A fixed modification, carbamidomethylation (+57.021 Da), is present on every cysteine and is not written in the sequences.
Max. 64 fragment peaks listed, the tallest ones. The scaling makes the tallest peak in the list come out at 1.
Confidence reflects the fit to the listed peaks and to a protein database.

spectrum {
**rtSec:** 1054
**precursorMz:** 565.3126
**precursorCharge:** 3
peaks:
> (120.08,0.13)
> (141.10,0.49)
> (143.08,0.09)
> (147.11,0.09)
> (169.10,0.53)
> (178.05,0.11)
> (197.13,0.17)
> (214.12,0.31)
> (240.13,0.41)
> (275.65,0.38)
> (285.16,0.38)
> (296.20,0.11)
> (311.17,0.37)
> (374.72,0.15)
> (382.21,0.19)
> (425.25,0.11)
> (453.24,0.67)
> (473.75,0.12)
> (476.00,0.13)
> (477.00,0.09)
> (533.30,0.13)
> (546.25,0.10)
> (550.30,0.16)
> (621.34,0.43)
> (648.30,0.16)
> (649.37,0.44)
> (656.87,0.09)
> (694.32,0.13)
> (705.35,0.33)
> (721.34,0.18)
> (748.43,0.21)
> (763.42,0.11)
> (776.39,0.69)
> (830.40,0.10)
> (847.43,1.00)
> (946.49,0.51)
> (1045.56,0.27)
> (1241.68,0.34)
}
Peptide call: PAAAAAPVVVAAGDRTEK - 0.99
Formula: C73H124N22O24
Calculated mass: 1692.9159 Da
Precursor error: +0.1 ppm
Share of listed intensity explained: 85%
Backbone bonds with an ion: 13 of 17
Measured neutral mass: 1692.916 Da
Residues whose order the peaks leave open: P1-A2, G13-D14, R15-E17
Matched peaks:
  147.11 y1
  533.30 y4
  705.35 y6
  776.39 y7
  847.43 y8
  946.49 y9
  473.75 y9^2
  1045.56 y10
  1241.68 y12
  621.34 y12^2
  656.87 y13^2
  763.42 y16^2
  169.10 b2
  240.13 b3
  311.17 b4
  382.21 b5
  453.24 b6
  550.30 b7
  649.37 b8
  748.43 b9
  830.40 y8-NH3
  141.10 a2
  425.25 a6
  143.08 int AA
  197.13 int PV
  214.12 int AAA
  285.16 int AAAA
  296.20 int PVV

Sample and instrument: Sample details: material: biological traces on historical clothing; extract: SDS-PAGE single band, trypsin digest. Digestion protease: trypsin. MS/MS acquired on Orbitrap Astral.